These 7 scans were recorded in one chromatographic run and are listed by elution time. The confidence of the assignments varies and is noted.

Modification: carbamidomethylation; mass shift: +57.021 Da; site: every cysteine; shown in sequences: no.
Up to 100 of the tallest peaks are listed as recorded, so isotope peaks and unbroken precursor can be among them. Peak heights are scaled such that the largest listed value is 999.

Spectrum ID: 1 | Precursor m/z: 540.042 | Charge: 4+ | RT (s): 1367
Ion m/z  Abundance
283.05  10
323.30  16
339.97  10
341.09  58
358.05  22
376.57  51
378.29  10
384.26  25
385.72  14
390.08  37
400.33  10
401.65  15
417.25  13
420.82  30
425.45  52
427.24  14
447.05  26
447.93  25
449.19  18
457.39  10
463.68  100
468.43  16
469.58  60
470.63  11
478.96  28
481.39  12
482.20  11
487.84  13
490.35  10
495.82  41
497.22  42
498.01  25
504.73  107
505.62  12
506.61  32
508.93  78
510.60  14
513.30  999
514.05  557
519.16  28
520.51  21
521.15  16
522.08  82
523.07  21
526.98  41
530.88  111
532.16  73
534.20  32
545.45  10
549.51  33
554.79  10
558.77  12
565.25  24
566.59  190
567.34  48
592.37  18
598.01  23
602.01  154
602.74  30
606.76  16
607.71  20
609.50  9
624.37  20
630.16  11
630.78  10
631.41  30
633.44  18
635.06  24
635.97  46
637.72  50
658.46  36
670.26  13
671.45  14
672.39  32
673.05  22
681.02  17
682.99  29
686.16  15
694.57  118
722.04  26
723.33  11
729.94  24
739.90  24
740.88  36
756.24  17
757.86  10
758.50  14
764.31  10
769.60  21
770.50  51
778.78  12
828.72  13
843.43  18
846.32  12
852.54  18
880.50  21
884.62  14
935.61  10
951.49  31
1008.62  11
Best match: KAAILN[Deamidated]SANAAAANTTAKPETK
Confidence: 65%
Close rivals: KAAILNSANAAAAN[Deamidated]TTAKPETK (10%); KAAILNSAN[Deamidated]AAAANTTAKPETK (5%)
Too few site-determining ions to place the modification firmly.
What each peak is (top candidate): 384.26 b4+ | 463.68 y14+++ | 497.22 b5+ | 504.73 b11-H2O++ | 513.30 b11++ | 530.88 y10++ | 566.59 y11++ | 602.01 y12++ or y5+ | 694.57 y14++ | 729.94 y15++

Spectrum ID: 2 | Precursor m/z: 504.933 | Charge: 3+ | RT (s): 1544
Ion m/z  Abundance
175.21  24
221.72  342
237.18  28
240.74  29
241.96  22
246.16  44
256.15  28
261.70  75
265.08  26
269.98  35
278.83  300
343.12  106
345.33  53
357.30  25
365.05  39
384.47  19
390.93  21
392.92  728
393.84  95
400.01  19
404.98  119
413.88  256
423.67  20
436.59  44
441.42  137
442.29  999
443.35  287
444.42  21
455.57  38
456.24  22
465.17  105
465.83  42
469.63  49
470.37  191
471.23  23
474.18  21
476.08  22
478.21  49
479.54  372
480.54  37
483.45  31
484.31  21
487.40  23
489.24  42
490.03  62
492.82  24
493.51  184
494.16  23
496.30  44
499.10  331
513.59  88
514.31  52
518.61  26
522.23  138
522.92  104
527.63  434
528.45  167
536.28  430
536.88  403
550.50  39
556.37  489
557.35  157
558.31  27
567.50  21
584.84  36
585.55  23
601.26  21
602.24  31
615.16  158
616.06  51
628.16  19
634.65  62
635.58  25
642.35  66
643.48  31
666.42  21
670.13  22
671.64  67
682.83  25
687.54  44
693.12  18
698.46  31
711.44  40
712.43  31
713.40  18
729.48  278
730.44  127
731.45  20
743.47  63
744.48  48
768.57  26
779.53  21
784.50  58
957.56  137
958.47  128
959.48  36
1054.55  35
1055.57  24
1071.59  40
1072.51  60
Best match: KLDIN[Deamidated]GSPMNPVAR
Confidence: 95%
Modifications: deamidation on N5 | Monoisotopic mass: 1511.7766 Da | Residues the ladder does not order: K1-D3
What each peak is: 175.21 y1+ | 221.72 y4++ | 246.16 y2+ | 278.83 y5++ | 345.33 y3+ | 357.30 b3+ | 392.92 y7++ | 404.98 b8-H2O++ | 413.88 b8++ | 442.29 y4+ | 443.35 y4+ M+1 | 465.17 y9++ | 470.37 b4+ | 471.23 b4+ M+1 | 479.54 b9++ | 499.10 prec-H2O+++ | 522.23 y10++ | 536.28 b10++ | 556.37 y5+ | 557.35 y5+ M+1 | 584.84 b11++ | 642.35 b6+ | 643.48 b6+ M+1 | 711.44 b7-H2O+ | 729.48 b7+ | 730.44 b7+ M+1 | 784.50 y7+ | 957.56 b9+ | 1071.59 b10+

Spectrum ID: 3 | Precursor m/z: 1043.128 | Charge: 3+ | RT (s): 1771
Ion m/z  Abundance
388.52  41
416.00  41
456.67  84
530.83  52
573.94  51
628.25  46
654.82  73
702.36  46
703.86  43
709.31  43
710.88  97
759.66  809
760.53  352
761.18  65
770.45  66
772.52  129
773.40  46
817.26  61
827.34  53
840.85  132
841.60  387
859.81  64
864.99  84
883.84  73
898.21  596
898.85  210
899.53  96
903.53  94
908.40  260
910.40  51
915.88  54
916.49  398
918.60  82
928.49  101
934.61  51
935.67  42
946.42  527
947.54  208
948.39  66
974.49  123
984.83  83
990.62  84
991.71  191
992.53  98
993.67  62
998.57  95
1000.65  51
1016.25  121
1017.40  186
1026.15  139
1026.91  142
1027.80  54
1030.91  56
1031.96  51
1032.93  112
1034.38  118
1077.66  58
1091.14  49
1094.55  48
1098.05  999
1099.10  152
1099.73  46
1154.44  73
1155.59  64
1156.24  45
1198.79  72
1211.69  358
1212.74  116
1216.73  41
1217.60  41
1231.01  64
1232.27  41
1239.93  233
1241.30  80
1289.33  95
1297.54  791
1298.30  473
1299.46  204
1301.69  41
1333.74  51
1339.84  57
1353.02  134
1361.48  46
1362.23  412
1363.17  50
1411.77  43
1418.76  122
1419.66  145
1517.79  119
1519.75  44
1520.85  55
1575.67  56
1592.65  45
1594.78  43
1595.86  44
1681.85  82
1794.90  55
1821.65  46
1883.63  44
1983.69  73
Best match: EYLENGNIVN[Deamidated]SVNYPNCSMGVCNSVHR
Confidence: 65%
Close rivals: EYLENGNIVNSVN[Deamidated]YPNCSMGVCNSVHR (10%); EYLENGN[Deamidated]IVNSVNYPNCSMGVCNSVHR (10%); EYLEN[Deamidated]GNIVNSVNYPNCSMGVCNSVHR (5%)
Too few site-determining ions to place the modification firmly.
What each peak is (top candidate): 573.94 y10++ | 710.88 y12++ | 759.66 y13++ | 772.52 y6+ | 773.40 y6+ M+1 | 840.85 y14++ | 898.21 y15++ | 908.40 y24+++ | 910.40 y8-H2O+ | 916.49 b8-NH3+ | 928.49 y8+ | 991.71 b17++ | 1026.15 b18-H2O++ | 1098.05 y19++ | 1154.44 y20++ | 1211.69 y21++ | 1217.60 b11-NH3+ | 1239.93 y22++ | 1297.54 y23++ | 1333.74 b12+ | 1517.79 y13+ | 1794.90 y15+ | 1821.65 b16+

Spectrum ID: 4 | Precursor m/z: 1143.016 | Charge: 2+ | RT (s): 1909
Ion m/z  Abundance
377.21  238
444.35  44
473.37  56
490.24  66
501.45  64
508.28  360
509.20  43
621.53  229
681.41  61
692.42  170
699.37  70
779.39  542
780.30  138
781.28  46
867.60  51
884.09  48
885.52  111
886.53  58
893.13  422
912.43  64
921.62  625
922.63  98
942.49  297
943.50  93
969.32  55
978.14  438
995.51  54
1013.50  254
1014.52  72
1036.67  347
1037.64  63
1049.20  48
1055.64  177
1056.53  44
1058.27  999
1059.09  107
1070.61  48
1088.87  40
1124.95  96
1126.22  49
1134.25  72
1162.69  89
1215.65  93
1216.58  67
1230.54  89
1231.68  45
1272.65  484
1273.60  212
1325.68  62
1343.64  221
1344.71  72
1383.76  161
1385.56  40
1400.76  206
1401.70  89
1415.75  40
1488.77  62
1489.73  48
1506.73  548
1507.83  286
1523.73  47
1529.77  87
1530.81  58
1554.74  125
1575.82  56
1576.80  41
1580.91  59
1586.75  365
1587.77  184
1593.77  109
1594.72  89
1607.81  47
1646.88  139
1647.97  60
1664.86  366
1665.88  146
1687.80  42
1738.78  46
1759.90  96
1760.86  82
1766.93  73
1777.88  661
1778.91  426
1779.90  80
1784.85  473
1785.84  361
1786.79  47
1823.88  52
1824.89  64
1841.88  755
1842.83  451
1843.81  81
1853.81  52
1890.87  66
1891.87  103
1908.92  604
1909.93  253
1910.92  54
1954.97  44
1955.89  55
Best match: VACIGPTGEQGCLYSAIMN[Deamidated]DK
Confidence: 90%
Modifications: deamidation on N19 | Monoisotopic mass: 2284.0174 Da | Residues the ladder does not order: V1-A2, N19-K21
What each peak is: 377.21 y3+ | 444.35 b4+ | 473.37 a5+ | 490.24 y4-H2O+ | 501.45 b5+ | 508.28 y4+ | 509.20 y4+ M+1 | 621.53 y5+ | 681.41 b7-H2O+ | 692.42 y6+ | 699.37 b7+ | 779.39 y7+ | 780.30 y7+ M+1 | 867.60 b9-H2O+ | 885.52 b9+ | 886.53 b9+ M+1 | 893.13 y16++ | 912.43 y17-H2O++ | 921.62 y17++ | 942.49 y8+ | 943.50 y8+ M+1 | 978.14 y18++ | 995.51 b10-H2O+ | 1013.50 b10+ | 1014.52 b10+ M+1 | 1055.64 y9+ | 1056.53 y9+ M+1 | 1058.27 y19++ | 1070.61 b11+ | 1134.25 prec-H2O++ | 1215.65 y10+ | 1216.58 y10+ M+1 | 1230.54 b12+ | 1231.68 b12+ M+1 | 1272.65 y11+ | 1273.60 y11+ M+1 | 1325.68 b13-H2O+ | 1343.64 b13+ | 1344.71 b13+ M+1 | 1400.76 y12+ | 1401.70 y12+ M+1 | 1488.77 b14-H2O+ | 1506.73 b14+ | 1507.83 b14+ M+1 | 1529.77 y13+ | 1530.81 y13+ M+1 | 1575.82 b15-H2O+ | 1586.75 y14+ | 1587.77 y14+ M+1 | 1593.77 b15+ | 1594.72 b15+ M+1 | 1646.88 b16-H2O+ | 1647.97 b16-H2O+ M+1 | 1664.86 b16+ | 1665.88 b16+ M+1 | 1687.80 y15+ | 1759.90 b17-H2O+ | 1766.93 y16-H2O+ | 1777.88 b17+ | 1778.91 b17+ M+1 | 1784.85 y16+ | 1785.84 y16+ M+1 | 1823.88 y17-H2O+ | 1824.89 y17-NH3+ | 1841.88 y17+ | 1842.83 y17+ M+1 | 1890.87 b18-H2O+ | 1891.87 b18-NH3+ | 1908.92 b18+ | 1909.93 b18+ M+1 | 1954.97 y18+ | 1955.89 y18+ M+1

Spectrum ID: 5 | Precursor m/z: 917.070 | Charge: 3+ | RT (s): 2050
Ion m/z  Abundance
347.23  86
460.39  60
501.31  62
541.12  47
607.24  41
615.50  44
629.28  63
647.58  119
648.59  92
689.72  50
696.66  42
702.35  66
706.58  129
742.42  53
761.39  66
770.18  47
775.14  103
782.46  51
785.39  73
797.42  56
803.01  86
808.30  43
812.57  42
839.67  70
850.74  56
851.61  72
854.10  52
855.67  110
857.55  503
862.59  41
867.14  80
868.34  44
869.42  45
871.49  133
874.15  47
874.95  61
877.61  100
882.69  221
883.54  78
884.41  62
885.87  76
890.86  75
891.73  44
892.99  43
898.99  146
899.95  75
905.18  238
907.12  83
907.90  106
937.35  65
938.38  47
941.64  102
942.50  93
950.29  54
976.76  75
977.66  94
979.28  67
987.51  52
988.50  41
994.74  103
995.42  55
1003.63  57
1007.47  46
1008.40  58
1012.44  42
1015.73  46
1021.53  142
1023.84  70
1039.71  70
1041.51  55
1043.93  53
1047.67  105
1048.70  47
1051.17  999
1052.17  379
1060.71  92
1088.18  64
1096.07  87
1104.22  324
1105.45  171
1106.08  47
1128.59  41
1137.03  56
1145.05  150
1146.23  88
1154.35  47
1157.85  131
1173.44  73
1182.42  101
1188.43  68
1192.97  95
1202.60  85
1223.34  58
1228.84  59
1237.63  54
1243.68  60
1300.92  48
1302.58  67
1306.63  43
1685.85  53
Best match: LSDAN[Deamidated]GCFAAGDSACGFANTAMVLAEK
Confidence: 80%
What each peak is: 347.23 y3+ | 460.39 y4+ | 706.58 y13++ | 761.39 y7+ | 785.39 y15++ | 871.49 y17++ | 907.12 y18++ | 937.35 b9+ | 938.38 b9+ M+1 | 994.74 b20++ | 1008.40 b10+ | 1021.53 b21-H2O++ | 1047.67 y10+ | 1048.70 y10+ M+1 | 1096.07 y21++ or b22++ | 1182.42 y23++ | 1192.97 b24-H2O++ | 1237.63 b25++

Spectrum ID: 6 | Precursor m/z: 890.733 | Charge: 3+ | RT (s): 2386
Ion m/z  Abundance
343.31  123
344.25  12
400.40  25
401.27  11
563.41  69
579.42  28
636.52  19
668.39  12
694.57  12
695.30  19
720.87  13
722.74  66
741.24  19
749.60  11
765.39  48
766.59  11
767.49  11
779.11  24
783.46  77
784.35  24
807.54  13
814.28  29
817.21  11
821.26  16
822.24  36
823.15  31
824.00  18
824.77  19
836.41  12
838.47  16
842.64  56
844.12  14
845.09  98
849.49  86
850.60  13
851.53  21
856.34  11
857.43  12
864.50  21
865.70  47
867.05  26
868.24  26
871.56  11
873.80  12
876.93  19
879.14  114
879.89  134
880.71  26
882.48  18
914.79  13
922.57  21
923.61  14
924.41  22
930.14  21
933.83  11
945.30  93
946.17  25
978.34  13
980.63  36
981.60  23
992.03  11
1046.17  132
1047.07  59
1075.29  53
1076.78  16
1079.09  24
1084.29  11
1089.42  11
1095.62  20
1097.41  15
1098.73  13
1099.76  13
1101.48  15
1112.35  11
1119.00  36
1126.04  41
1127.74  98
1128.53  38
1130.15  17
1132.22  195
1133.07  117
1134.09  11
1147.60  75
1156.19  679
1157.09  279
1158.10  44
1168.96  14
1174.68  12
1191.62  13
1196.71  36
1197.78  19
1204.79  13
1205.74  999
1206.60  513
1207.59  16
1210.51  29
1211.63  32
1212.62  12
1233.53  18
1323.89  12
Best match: TSMSDGWGGSM[Oxidation]IGTEFSDIMYGVPK at M+1
Confidence: 25%
Close rivals: TSMSDGWGGSMIGTEFSDIM[Oxidation]YGVPK at M+1 (10%)
Too few site-determining ions to place the modification firmly.
What each peak is (top candidate): 343.31 y3+ | 400.40 y4+ | 563.41 y5+ | 765.39 b7+ | 779.11 y14++ | 922.57 y8+ | 923.61 y8+ M+1 | 924.41 y17++ | 1046.17 y19++ | 1132.22 y21++

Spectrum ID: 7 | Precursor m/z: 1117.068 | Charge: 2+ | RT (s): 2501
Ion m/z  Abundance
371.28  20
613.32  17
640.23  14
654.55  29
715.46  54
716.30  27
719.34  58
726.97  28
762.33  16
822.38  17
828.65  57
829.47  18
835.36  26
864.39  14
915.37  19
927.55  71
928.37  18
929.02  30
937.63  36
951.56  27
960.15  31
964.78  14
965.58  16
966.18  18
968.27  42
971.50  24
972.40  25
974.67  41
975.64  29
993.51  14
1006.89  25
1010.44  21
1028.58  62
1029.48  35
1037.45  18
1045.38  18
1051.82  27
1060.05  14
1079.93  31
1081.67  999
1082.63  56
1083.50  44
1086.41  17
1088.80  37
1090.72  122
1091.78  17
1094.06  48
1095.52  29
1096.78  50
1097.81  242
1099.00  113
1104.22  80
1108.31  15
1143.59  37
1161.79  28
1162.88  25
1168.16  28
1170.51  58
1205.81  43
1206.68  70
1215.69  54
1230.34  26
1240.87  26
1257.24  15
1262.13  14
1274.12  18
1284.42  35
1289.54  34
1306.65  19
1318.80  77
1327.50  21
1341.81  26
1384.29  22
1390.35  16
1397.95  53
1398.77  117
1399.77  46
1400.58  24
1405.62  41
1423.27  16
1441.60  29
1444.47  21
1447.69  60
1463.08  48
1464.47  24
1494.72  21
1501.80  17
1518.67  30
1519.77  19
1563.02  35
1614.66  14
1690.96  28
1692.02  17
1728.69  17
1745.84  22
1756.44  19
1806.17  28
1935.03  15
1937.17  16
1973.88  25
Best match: NAIEN[Deamidated]GADEIDYVINIVELK
Confidence: 95%
Modifications: deamidation on N5 | Monoisotopic mass: 2232.1162 Da | Residues the ladder does not order: N1-I3, E4-N5, G6-A7, D8-E9, N15-I16, V17-E18, L19-K20
What each peak is: 715.46 y6+ | 716.30 y6+ M+1 | 828.65 y7+ | 829.47 y7+ M+1 | 927.55 y8+ | 928.37 y8+ M+1 | 968.27 y17++ | 1010.44 b10-H2O+ | 1028.58 b10+ | 1029.48 b10+ M+1 | 1090.72 y9+ | 1091.78 y9+ M+1 | 1143.59 b11+ | 1205.81 y10+ | 1289.54 b12-NH3+ | 1318.80 y11+ | 1405.62 b13+ | 1518.67 b14+ | 1519.77 b14+ M+1 | 1563.02 y13+ | 1690.96 y15+ | 1692.02 y15+ M+1 | 1745.84 b16+ | 1973.88 b18+

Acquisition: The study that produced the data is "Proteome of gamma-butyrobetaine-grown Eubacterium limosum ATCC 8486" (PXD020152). Sample from Eubacterium limosum. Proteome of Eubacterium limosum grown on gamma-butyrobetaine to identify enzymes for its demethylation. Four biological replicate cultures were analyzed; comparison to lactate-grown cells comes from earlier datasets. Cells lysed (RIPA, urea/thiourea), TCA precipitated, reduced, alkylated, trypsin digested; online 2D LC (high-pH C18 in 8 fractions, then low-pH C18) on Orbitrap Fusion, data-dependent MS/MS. Sample conditions: strain: ATCC 8486; genome: CP019962.1; material: cells; treatment: gamma-butyrobetaine as growth substrate; dose: 50 mM; medium: defined anaerobic low salt medium. Digested with trypsin. Instrument: Orbitrap Fusion. Fragment masses are of low resolution, good to about 0.5 m/z.